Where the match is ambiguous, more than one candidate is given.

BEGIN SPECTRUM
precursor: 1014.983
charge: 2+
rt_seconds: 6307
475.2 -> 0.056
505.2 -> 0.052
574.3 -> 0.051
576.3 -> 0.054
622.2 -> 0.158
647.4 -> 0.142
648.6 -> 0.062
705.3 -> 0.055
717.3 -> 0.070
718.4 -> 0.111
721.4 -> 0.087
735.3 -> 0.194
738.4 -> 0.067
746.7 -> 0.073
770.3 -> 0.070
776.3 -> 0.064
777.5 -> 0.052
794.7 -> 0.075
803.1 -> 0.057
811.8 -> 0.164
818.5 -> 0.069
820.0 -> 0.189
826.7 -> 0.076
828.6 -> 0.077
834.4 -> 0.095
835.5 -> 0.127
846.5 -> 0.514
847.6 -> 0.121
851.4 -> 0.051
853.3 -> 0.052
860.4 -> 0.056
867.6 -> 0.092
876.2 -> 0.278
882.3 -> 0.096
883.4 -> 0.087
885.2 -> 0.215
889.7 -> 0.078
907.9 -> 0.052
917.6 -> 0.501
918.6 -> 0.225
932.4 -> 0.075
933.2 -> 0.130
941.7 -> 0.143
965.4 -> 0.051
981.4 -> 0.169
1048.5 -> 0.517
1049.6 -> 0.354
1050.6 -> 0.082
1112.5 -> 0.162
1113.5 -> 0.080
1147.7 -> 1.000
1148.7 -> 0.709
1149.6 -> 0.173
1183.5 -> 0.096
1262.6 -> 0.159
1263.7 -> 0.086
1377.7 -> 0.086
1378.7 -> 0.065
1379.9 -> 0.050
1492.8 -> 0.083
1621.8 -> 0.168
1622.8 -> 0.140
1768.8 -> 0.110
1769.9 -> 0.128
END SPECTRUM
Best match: TLLYRAQAMVDDDEFLE
Confidence: 99%
Chemical formula: C89H137N21O31S
Calculated mass: 2027.9510 Da
Share of listed intensity explained: 69%
Backbone bonds with an ion: 14 of 16
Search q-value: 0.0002
Taxon: Schizosaccharomyces pombe
Observed mass: 2027.951 Da
Ion assignments: b10(2+) 574.3 | b5 647.4 | b5 isotope 648.6 | b6 718.4 | a7 818.5 | b7-H2O 828.6 | b7 846.5 | b7 isotope 847.6 | y14(2+) 851.4 | y7 882.3 | b15(2+) 885.2 | a8 889.7 | y15(2+) 907.9 | b8 917.6 | b8 isotope 918.6 | b16(2+) 941.7 | y8 981.4 | b9 1048.5 | b9 isotope 1049.6 | y9 1112.5 | y9 isotope 1113.5 | b10 1147.7 | b10 isotope 1148.7 | y10 1183.5 | b11 1262.6 | b11 isotope 1263.7 | b12 1377.7 | b12 isotope 1378.7 | b13 1492.8 | b14 1621.8 | b14 isotope 1622.8 | b15 1768.8 | b15 isotope 1769.9

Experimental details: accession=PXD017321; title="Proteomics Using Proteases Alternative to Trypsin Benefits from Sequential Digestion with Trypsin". The sample material stems from Schizosaccharomyces pombe OY26. Conditions of this sample: strain: oy26; material: whole cell lysate; extract: in-gel digest with GluC. Protein cleavage by Glu-C. Note that the data were acquired on LTQ Orbitrap Elite with CID fragmentation. MS2 resolution: low (0.5 m/z tolerance).